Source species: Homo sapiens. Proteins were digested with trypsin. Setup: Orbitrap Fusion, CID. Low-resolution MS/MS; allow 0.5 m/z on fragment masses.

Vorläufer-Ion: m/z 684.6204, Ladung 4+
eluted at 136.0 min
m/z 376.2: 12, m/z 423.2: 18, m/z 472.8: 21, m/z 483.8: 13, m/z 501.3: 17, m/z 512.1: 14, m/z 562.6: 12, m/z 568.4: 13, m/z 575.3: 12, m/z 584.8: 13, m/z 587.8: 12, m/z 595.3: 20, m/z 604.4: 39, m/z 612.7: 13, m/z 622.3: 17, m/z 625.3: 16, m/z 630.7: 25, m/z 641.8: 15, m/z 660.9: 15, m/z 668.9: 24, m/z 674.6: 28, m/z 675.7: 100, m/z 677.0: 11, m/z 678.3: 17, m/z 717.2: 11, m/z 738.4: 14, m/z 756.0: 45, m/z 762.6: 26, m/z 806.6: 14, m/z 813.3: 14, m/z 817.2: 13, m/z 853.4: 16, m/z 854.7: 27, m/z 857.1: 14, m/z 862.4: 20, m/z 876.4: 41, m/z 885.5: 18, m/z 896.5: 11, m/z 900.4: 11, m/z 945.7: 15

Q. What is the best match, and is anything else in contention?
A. [TMT6plex]-GPAIGIDLGTTYSC[Carbamidomethyl]VGVFQHGK[TMT6plex]
Assignment confidence: almost certain, 99%

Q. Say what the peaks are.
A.
- y1, 376.2
- b4, 568.4
- b11-H2O 2+, 604.4
- b5, 625.3
- b6 or b13 2+, 738.4
- y11 2+, 756.0
- y12 2+, 806.6
- y21 3+, 817.2
- b7, 853.4
- y13 2+, 857.1
- y14-H2O 2+, 876.4
- y14 2+, 885.5
- b16 2+, 896.5

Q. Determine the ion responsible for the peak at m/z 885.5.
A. Ion: y14 2+. m/z: 885.5. Corresponds to the last 14 residues (GTTYSCVGVFQHGK), charge 2+.

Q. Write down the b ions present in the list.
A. b4, b5, b7 and b16.

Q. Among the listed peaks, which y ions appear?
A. y1, y11, y12, y13, y14 and y21.

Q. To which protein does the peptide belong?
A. Heat shock-related 70 kDa protein 2 (HSPA2, P54652), residues 5 to 26.